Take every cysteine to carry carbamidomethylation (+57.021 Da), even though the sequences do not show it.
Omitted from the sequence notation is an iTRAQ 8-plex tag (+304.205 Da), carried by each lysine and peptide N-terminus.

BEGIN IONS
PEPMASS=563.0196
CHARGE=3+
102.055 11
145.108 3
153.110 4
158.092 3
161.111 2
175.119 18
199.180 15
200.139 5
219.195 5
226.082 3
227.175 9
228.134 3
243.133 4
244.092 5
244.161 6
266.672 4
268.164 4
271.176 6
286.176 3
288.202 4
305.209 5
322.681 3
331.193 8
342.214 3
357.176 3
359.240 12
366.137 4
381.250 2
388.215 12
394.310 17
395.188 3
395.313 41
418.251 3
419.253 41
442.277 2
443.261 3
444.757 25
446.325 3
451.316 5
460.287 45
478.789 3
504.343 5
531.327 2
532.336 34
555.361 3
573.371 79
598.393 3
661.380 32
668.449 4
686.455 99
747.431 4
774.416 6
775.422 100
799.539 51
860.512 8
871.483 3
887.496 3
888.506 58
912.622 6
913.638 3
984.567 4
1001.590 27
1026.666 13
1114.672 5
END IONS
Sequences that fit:
1. NLQ(+0.98)NLLILTAIR (prob. 99%)
PTMs: deamidation on Q3
Elemental formula: C69[13C]7H135N20[15N]O21
Theoretical neutral mass: 1686.0347 Da
Error: +1.4 ppm
Share of listed intensity explained: 80%
Bonds covered: 11 of 11
Fragment matches:
158.092 → y1-NH3
175.119 → y1
199.180 → int. LL-CO
200.139 → int. NL-CO
227.175 → int. LL
228.134 → int. NL
243.133 → int. LQ(+0.98)
244.092 → int. Q(+0.98)N
268.164 → int. LTA-H2O
271.176 → y2-NH3
286.176 → int. LTA
288.202 → y2
305.209 → tag ion
342.214 → y3-NH3
357.176 → int. LQ(+0.98)N
359.240 → y3
419.253 → b1
442.277 → y4-H2O
443.261 → y4-NH3
460.287 → y4
504.343 → a2
532.336 → b2
555.361 → y5-H2O
573.371 → y5
661.380 → b3
668.449 → y6-H2O
686.455 → y6
747.431 → a4
775.422 → b4
799.539 → y7
860.512 → a5
871.483 → b5-NH3
888.506 → b5
912.622 → y8
984.567 → b6-NH3
1001.590 → b6
1026.666 → y9
1114.672 → b7

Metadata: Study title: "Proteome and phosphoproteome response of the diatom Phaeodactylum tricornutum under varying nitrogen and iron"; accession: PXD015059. The sample derives from Phaeodactylum tricornutum. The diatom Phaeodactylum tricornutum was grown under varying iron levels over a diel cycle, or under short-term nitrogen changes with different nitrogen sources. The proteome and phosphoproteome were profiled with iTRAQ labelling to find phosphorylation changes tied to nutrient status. The protease here was trypsin. Instrument: LTQ Orbitrap Velos.